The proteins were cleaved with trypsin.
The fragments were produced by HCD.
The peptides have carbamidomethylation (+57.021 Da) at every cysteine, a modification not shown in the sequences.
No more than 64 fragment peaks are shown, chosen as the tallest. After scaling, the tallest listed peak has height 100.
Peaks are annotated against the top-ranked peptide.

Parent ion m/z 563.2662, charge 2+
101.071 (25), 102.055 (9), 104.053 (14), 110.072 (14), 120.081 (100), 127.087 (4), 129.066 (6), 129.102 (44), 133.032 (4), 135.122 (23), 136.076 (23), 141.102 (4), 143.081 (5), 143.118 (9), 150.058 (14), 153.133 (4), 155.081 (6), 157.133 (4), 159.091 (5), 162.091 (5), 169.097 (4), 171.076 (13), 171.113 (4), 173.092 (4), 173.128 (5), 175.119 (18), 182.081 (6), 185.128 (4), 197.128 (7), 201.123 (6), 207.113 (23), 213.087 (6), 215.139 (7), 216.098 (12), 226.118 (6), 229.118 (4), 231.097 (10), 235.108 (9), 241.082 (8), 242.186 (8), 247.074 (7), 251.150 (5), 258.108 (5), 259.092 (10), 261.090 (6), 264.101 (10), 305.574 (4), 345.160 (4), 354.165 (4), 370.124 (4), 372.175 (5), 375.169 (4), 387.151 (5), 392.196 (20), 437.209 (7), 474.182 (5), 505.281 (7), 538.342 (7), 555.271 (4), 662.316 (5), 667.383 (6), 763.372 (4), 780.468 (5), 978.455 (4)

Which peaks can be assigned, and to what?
[(150.058, "y1 +M"), (264.101, "y2 +N"), (392.196, "y3 +K"), (505.281, "y4 +I"), (763.372, "y6 +EE"), (978.455, "y8 +SQ"), (235.108, "b2 +FS"), (247.074, "y2-NH3"), (375.169, "y3-NH3"), (437.209, "y7-H2O++"), (207.113, "a2"), (354.165, "int EEI-H2O"), (372.175, "int EEI"), (387.151, "int QEE"), (474.182, "int SQEE"), (101.071, "Imm-Q"), (102.055, "Imm-E"), (104.053, "Imm-M"), (120.081, "Imm-F")]

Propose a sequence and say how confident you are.
FSQEEIKNM [firm, 99%]

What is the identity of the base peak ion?
For m/z 120.081, the assignment is Imm-F: the immonium ion of phenylalanine.